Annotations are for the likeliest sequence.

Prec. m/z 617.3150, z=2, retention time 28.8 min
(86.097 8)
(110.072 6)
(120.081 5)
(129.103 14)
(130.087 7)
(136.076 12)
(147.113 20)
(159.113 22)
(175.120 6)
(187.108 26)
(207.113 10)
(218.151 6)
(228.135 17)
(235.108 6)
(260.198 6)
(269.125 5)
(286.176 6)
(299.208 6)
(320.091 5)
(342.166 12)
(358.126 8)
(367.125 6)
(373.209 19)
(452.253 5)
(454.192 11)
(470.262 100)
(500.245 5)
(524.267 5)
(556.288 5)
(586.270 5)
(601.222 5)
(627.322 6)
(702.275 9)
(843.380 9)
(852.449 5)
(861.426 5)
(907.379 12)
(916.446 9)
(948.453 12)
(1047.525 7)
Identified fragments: 147.113 = y1; 556.288 = y5; 627.322 = y6; 861.426 = y8; 948.453 = y9; 1047.525 = y10; 524.267 = y10++; 187.108 = b2; 286.176 = b3; 373.209 = b4; 129.103 = y1-H2O; 130.087 = y1-NH3; 159.113 = a2; 110.072 = H immonium; 120.081 = F immonium
Assignment: SVVSSFAGSQHK
Match probability: 99%
PTMs: none; Precursor error: +0.4 ppm; Explained intensity: 36%; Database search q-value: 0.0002; Protein match: Aminopeptidase (Esi_0021_0133, D7FQZ3)

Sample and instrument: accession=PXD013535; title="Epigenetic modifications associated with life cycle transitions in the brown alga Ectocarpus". The sample comes from Ectocarpus siliculosus. Sample conditions: strain: Ec32; material: histones from isolated nuclei; extract: acid-extracted histones, SDS-PAGE gel band, protease digest. Proteins were digested with trypsin. Measured on Q Exactive HF-X (HCD).